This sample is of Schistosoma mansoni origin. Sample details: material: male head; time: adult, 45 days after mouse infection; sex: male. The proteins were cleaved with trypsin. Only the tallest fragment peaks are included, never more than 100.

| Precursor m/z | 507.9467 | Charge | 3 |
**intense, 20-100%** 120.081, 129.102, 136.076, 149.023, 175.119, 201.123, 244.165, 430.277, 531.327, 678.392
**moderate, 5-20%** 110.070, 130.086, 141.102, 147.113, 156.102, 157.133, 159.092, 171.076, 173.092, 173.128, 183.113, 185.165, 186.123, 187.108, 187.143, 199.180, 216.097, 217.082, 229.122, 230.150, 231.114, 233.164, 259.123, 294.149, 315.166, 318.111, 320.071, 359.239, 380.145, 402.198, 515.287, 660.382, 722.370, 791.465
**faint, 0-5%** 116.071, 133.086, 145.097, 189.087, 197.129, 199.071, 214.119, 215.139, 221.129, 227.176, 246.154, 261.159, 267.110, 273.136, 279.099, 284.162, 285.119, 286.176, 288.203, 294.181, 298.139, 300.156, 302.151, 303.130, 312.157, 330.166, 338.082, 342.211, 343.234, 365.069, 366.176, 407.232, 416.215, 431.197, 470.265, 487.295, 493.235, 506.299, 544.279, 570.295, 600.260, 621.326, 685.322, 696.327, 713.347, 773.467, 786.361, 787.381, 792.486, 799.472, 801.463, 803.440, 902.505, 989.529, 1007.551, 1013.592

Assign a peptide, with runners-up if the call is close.
#1 ISTNVSELFTAIAR - 99%

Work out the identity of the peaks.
{"120.081": "imm(F)", "145.097": "int. TA-CO", "171.076": "int. ST-H2O", "173.092": "int. TA", "173.128": "a2", "175.119": "y1", "183.113": "b2-H2O", "186.123": "int. NV-CO", "187.108": "int. VS", "189.087": "int. ST", "199.071": "int. SE-H2O", "201.123": "b2", "214.119": "int. NV", "216.097": "int. TN", "217.082": "int. SE", "233.164": "int. LF-CO", "246.154": "y2", "261.159": "int. LF", "284.162": "b3-H2O", "285.119": "int. STN-H2O", "286.176": "int. TAI", "303.130": "int. STN", "312.157": "int. SEL-H2O", "315.166": "int. TNV", "330.166": "int. SEL", "342.211": "y3-NH3", "359.239": "y3", "402.198": "int. STNV", "416.215": "b4", "430.277": "y4", "515.287": "b5", "531.327": "y5", "660.382": "y6-H2O", "678.392": "y6", "713.347": "b7-H2O", "773.467": "y7-H2O", "902.505": "y8-H2O", "989.529": "y9-H2O", "1007.551": "y9"}

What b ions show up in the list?
b2, b4 and b5.

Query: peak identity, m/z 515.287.
That's b5 at m/z 515.287, in other words the first 5 residues (ISTNV), charge 1+.